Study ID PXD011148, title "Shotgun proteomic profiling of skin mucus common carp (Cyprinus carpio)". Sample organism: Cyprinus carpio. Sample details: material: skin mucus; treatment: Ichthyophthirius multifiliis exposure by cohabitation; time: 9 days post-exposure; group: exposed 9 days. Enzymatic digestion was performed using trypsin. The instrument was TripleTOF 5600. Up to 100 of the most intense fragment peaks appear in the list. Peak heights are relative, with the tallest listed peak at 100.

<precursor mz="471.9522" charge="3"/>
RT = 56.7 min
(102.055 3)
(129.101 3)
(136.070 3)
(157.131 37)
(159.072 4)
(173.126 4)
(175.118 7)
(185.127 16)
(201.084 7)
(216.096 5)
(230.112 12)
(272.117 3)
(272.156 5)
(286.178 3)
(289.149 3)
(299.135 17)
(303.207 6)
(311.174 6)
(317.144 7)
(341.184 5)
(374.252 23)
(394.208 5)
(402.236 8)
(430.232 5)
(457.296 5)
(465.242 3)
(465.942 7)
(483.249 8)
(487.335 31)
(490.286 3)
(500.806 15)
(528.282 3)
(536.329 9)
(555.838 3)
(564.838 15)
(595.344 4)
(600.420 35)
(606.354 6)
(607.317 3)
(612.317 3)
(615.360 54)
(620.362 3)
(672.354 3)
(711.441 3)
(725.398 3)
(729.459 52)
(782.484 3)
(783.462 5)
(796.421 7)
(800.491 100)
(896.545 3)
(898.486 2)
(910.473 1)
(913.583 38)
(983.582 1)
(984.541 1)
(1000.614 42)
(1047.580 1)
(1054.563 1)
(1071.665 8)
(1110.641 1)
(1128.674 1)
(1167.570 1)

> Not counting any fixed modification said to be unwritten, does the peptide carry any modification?
The answer is no.

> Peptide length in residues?
14 residues.

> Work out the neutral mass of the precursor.
1412.835 Da, which is the difference m/z − 1.00728 multiplied by 3.

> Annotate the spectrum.
102.055 (imm(E)), 157.131 (a2), 175.118 (y1), 185.127 (b2), 216.096 (internal-GAS), 230.112 (internal-TGA), 286.178 (b3), 317.144 (internal-TGAS), 374.252 (y3), 457.296 (y8++), 465.942 (prec-H2O+++), 483.249 (b6-H2O), 487.335 (y4), 500.806 (y9++), 536.329 (y10++), 555.838 (y11-H2O++), 564.838 (y11++), 600.420 (y5), 606.354 (y12-H2O++), 615.360 (y12++), 620.362 (b13++), 711.441 (y6-H2O), 729.459 (y6), 782.484 (y7-H2O), 783.462 (y7-NH3), 796.421 (b9-H2O), 800.491 (y7), 896.545 (y8-NH3), 913.583 (y8), 983.582 (y9-NH3), 1000.614 (y9), 1071.665 (y10), 1128.674 (y11)

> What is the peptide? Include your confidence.
AITGASLAEILAKR
Certainty: very high, 99%
Alternative assignments: none found

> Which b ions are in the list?
b2, b3 and b13.

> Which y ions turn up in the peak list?
y1, y3, y4, y5, y6, y7, y8, y9, y10, y11 and y12.